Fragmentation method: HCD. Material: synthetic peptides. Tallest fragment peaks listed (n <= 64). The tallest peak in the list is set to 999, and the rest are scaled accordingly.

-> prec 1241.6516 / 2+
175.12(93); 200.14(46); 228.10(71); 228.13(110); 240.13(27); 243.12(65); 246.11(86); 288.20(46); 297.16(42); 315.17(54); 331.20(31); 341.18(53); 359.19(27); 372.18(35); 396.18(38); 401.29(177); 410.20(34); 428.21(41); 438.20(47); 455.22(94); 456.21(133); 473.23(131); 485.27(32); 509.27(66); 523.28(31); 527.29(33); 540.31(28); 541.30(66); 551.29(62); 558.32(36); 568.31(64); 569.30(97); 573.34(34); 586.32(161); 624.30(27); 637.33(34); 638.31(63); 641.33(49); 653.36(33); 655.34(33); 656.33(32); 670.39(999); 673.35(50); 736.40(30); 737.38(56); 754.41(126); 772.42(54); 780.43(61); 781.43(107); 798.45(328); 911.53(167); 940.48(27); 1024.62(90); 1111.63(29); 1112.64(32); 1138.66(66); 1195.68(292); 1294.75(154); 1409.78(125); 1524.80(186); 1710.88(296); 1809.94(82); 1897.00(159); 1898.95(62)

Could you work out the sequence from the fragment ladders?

The precursor's neutral mass is 2481.289 Da, given m/z 1241.6516 and charge 2+.

The y series is read from the C-terminus and starts from water plus a proton (19.018):
y1 175.12: +156.10 = R
y2 288.20: +113.08 = L/I
y3 401.29: +113.09 = L/I
y5 573.34: +172.05 = a gap consistent with D + G
y6 670.39: +97.05 = P
y7 798.45: +128.06 = Q
y8 911.53: +113.08 = L/I
y9 1024.62: +113.09 = L/I
y10 1138.66: +114.04 = N
y11 1195.68: +57.02 = G
y12 1294.75: +99.07 = V
y13 1409.78: +115.03 = D
y14 1524.80: +115.02 = D
y15 1710.88: +186.08 = W
y16 1809.94: +99.06 = V
What remains between the final y ion and the whole peptide (MH+)? 672.36 = an open gap

We read the b series from the N-terminus, starting from a proton (1.007):
b? 246.11: +245.10 = a gap consistent with M + N
b? 359.19: +113.08 = L/I
b? 473.23: +114.04 = N
b? 586.32: +113.09 = L/I
b? 673.35: +87.03 = S
b? 772.42: +99.07 = V

So far the sequence reads <245.10>LNLSVWDDVGNLLQP<172.05>LLR, with masses in place of the unread parts. Each L may be isoleucine.

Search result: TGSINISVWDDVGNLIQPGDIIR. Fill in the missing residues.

TGS weighs 245.101, for the gap of 245.10.
GD weighs 172.048, for the gap of 172.05.
Peptide mass: 2481.286 Da (calculated).

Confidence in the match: 99%
Marked peaks: 175.12 (y1+), 200.14 (int. IN-CO), 228.10 (b3-H2O+), 228.13 (int. IN), 246.11 (b3+), 288.20 (y2+), 297.16 (int. SIN-H2O), 315.17 (int. SIN), 331.20 (a4+), 341.18 (b4-H2O+), 359.19 (b4+), 401.29 (y3+), 455.22 (b5-H2O+), 456.21 (b5-NH3+), 473.23 (b5+), 558.32 (a6+), 568.31 (b6-H2O+), 569.30 (b6-NH3+), 573.34 (y5+), 586.32 (b6+), 653.36 (y6-NH3+), 655.34 (b7-H2O+), 656.33 (b7-NH3+), 670.39 (y6+), 673.35 (b7+), 754.41 (b8-H2O+), 772.42 (b8+), 780.43 (y7-H2O+), 781.43 (y7-NH3+), 798.45 (y7+), 911.53 (y8+), 940.48 (b9-H2O+), 1024.62 (y9+), 1138.66 (y10+), 1195.68 (y11+), 1294.75 (y12+), 1409.78 (y13+), 1524.80 (y14+), 1710.88 (y15+), 1809.94 (y16+), 1897.00 (y17+)